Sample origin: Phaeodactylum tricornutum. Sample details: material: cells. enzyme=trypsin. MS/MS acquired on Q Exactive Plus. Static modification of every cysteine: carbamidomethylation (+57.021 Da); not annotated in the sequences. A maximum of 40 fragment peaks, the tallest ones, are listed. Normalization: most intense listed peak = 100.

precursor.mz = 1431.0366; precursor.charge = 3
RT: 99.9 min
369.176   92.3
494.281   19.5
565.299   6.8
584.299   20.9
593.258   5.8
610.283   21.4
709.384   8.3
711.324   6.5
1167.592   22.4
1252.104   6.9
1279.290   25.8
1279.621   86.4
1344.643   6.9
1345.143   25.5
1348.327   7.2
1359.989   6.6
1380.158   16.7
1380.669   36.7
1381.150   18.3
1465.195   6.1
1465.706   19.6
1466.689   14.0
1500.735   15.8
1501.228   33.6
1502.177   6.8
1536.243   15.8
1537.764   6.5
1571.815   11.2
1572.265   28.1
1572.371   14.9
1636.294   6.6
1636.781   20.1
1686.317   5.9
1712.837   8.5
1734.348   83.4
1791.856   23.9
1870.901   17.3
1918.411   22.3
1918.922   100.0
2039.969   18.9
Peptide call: ITPQP(+15.99)GVDPVEAAAAVAGESSTATWTVVWTDLLTACDRYR, 0.25; alternatively ITP(+15.99)QPGVDPVEAAAAVAGESSTATWTVVWTDLLTACDRYR, 0.15
Precursor neutral mass: 4290.088 Da
Ions assigned under the best match:
internal-GVDP	369.176
y32^2	1734.348
y24^2+i	1380.669
y27^2+i	1501.228
y33^2	1791.856
y9	1167.592
internal-PQP(+15.99)GVD	610.283
y9^2	584.299
y26^2+i	1465.706
y3	494.281
y24^2	1380.158
y27^2	1500.735
y28^2	1536.243
b7	709.384
y23^2	1344.643
y30^2	1636.294
y26^2	1465.195